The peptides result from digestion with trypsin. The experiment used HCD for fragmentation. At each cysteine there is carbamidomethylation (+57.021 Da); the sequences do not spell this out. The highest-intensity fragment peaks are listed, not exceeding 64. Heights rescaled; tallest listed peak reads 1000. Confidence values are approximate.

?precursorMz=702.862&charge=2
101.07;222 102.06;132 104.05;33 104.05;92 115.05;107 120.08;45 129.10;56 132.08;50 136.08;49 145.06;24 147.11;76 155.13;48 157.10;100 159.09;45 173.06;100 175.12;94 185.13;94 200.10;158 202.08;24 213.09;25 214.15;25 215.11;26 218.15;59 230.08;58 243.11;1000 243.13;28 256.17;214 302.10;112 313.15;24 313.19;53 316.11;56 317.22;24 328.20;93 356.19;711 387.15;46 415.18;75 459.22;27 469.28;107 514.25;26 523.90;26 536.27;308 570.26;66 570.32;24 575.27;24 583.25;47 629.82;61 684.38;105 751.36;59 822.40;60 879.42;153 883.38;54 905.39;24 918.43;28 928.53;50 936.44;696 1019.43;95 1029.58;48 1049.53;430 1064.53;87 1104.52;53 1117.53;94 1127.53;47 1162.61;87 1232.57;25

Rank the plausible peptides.
  (carb)-AQILGGANTPYEK | almost certain

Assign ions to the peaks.
b2 243.11
b3 356.19
y9 936.44
y10 1049.53
y4 536.27
imm. Q 101.07
y8 879.42
imm. E 102.06
b1 115.05
b4 469.28
a3 328.20
y11 1162.61
y1 147.11
y7 822.40
y6 751.36
y1-H2O 129.10
imm. Y 136.08
y9-H2O 918.43
a2 215.11
int. NTP 313.15

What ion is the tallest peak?
The signal at m/z 243.11 corresponds to b2, namely the first 2 residues (AQ), charge 1+.